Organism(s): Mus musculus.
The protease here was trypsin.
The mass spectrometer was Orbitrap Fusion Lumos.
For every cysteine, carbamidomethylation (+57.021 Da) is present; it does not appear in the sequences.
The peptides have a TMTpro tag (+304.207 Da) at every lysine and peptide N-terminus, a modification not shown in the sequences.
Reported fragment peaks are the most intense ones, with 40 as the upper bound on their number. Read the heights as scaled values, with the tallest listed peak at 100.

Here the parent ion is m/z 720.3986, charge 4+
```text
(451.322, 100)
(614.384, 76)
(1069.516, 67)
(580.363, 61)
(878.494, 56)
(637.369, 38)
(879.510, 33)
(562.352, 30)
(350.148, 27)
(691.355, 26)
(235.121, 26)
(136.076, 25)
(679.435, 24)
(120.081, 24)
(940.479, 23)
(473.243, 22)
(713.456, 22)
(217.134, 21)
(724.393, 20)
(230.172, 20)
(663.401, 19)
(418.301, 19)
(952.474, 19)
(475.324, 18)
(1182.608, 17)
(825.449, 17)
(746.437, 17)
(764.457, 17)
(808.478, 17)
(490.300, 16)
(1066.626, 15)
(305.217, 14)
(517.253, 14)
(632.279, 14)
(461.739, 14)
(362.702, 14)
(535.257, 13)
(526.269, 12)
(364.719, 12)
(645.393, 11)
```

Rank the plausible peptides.
IGSTTNPFLDIPHDPNAAVYK (confidence 99%)

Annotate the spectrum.
120.081 -> F immonium, 136.076 -> Y immonium, 235.121 -> int PH, 305.217 -> intact tag, 350.148 -> int PHD, 418.301 -> b1, 451.322 -> y1, 473.243 -> int PFLD, 475.324 -> b2, 562.352 -> b3, 614.384 -> y2, 632.279 -> int PHDPNA, 645.393 -> b4-H2O, 663.401 -> b4, 713.456 -> y3, 746.437 -> b5-H2O, 764.457 -> b5, 878.494 -> b6, 1066.626 -> y7
Apparently also in the isolation window: GQFSTDELVAEVEK, 3+, precursor 720.73. Ions: 490.300 -> b2, 580.363 -> y2, 637.369 -> b3, 679.435 -> y3, 724.393 -> b4, 808.478 -> y4, 825.449 -> b5, 879.510 -> y5, 940.479 -> b6, 1069.516 -> b7, 1182.608 -> b8